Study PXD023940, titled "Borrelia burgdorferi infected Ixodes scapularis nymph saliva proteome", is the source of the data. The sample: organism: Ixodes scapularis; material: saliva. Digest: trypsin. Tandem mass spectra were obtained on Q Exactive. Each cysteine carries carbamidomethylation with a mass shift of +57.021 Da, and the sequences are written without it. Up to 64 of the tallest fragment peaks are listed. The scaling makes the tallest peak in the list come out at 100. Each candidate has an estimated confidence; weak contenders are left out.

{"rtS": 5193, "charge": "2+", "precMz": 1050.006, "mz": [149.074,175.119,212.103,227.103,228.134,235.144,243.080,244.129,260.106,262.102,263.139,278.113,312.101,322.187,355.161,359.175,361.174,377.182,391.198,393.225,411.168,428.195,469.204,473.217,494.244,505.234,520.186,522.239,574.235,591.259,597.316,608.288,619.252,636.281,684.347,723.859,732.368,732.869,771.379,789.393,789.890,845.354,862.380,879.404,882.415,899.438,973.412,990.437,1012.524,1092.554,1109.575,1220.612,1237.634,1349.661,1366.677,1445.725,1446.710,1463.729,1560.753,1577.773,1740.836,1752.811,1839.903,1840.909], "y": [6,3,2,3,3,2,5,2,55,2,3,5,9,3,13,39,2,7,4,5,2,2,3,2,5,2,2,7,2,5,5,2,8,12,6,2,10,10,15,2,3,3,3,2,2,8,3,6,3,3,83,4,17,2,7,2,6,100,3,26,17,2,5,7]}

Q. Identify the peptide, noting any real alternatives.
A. {"MQVYNPEQPLQSSGFAFR": "99%"}

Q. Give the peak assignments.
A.
- y1, 175.119
- y2, 322.187
- y3, 393.225
- y5, 597.316
- y6, 684.347
- y7, 771.379
- y8, 899.438
- y9, 1012.524
- y10, 1109.575
- y11, 1237.634
- y12, 1366.677
- y13, 1463.729
- y13^2, 732.368
- y14, 1577.773
- y14^2, 789.393
- y15, 1740.836
- y16, 1839.903
- b2, 260.106
- b3, 359.175
- b4, 522.239
- b5, 636.281
- b7, 862.380
- b8, 990.437
- y8-NH3, 882.415
- y10-NH3, 1092.554
- y11-NH3, 1220.612
- y12-NH3, 1349.661
- y13-H2O, 1445.725
- y13-NH3, 1446.710
- y13-NH3^2, 723.859
- y14-NH3, 1560.753
- b2-NH3, 243.080
- b5-NH3, 619.252
- b7-NH3, 845.354
- b8-NH3, 973.412
- a4, 494.244
- a5, 608.288
- NP internal, 212.103
- PE internal, 227.103
- QV internal, 228.134
- VY-CO internal, 235.144
- VY internal, 263.139
- YN internal, 278.113
- PEQ internal, 355.161
- VYN internal, 377.182
- QVY internal, 391.198
- NPEQ internal, 469.204
- y13^2 13C, 732.869
- y14^2 13C, 789.890
- y16 13C, 1840.909